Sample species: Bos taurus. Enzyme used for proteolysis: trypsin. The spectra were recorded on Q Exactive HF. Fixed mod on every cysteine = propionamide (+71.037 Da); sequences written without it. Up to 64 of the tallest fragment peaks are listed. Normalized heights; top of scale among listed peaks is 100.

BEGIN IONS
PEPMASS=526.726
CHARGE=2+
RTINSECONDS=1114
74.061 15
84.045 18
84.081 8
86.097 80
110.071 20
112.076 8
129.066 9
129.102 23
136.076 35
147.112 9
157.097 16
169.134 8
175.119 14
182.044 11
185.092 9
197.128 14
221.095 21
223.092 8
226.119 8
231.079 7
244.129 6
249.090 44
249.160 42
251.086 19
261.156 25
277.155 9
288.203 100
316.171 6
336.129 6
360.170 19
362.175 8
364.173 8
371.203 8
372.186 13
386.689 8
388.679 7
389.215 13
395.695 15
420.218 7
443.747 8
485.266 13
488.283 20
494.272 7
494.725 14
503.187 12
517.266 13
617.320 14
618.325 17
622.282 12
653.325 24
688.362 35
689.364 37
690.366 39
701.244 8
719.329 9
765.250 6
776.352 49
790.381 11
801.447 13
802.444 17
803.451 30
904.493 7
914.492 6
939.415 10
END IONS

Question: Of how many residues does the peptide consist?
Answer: Length: 8 residues.

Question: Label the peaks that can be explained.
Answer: 175.12 y1, 288.20 y2, 653.33 y5, 790.38 y6, 395.70 y6^2, 765.25 b6, 386.69 y6-18^2, 336.13 b3-64, 494.73 p-64^2, 503.19 HSYD internal, 86.10 imm(L/I), 110.07 imm(H), 136.08 imm(Y)

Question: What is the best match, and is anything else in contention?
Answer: DM[Oxidation]HSYDIR - 99%
Further peaks fit a co-eluting peptide: M[Oxidation]TLAEVQNK (2+, m/z 525.27): 147.11 y1, 249.09 b2, 261.16 y2, 362.18 b3, 389.22 y3, 488.28 y4, 617.32 y5, 688.36 y6, 801.45 y7